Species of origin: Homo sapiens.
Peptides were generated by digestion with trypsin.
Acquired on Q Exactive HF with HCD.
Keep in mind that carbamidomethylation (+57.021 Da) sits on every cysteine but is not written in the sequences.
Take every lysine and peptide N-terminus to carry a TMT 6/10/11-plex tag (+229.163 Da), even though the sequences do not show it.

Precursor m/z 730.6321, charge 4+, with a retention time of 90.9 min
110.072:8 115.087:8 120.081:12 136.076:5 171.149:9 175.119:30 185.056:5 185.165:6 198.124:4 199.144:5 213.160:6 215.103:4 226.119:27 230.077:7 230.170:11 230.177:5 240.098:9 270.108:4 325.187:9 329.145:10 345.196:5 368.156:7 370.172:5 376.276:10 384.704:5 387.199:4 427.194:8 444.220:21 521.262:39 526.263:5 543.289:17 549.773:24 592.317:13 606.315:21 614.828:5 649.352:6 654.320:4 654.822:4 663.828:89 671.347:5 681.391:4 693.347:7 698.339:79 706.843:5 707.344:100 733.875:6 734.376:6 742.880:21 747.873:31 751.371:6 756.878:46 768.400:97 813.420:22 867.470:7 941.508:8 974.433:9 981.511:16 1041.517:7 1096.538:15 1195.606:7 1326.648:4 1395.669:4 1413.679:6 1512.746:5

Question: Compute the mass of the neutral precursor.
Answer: 2918.499 Da, calculated as (m/z − 1.00728) × 4.

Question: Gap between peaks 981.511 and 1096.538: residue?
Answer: The observed gap, 115.027, agrees with the residue mass of aspartate (D), 115.027.

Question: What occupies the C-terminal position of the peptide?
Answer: Arginine, R.

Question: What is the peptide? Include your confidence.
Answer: DRPQEADGIDSVIVVDNVPQVGPDR
Confidence: firm, 99%

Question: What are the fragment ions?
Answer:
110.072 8 unassigned
115.087 8 unassigned
120.081 12 unassigned
136.076 5 unassigned
171.149 9 int(VV-CO)
175.119 30 y1
185.056 5 unassigned
185.165 6 int(VI-CO)
198.124 4 int(PQ-CO)
199.144 5 int(VV)
213.160 6 int(VI)
215.103 4 int(VD)
226.119 27 int(PQ)
230.077 7 int(DN)
230.170 11 cleaved tag
230.177 5 unassigned
240.098 9 unassigned
270.108 4 int(GPD)
325.187 9 int(VPQ)
329.145 10 int(QEA)
345.196 5 b1
368.156 7 unassigned
370.172 5 y3-NH3
376.276 10 unassigned
384.704 5 y7^2+
387.199 4 y3
427.194 8 y4-NH3
444.220 21 y4
521.262 39 b7^2+
526.263 5 y5-NH3
543.289 17 y5
549.773 24 b8^2+
592.317 13 unassigned
606.315 21 b9^2+
614.828 5 unassigned
649.352 6 unassigned
654.320 4 y6-NH3
654.822 4 b10-H2O^2+
663.828 89 b10^2+
671.347 5 y6
681.391 4 unassigned
693.347 7 unassigned
698.339 79 b11-H2O^2+
706.843 5 unassigned
707.344 100 b11^2+
733.875 6 unassigned
734.376 6 unassigned
742.880 21 unassigned
747.873 31 b12-H2O^2+
751.371 6 y7-NH3
756.878 46 b12^2+
768.400 97 y7
813.420 22 b13^2+
867.470 7 y8
941.508 8 unassigned
974.433 9 unassigned
981.511 16 y9
1041.517 7 b7
1096.538 15 y10
1195.606 7 y11
1326.648 4 b10
1395.669 4 b11-H2O
1413.679 6 b11
1512.746 5 b12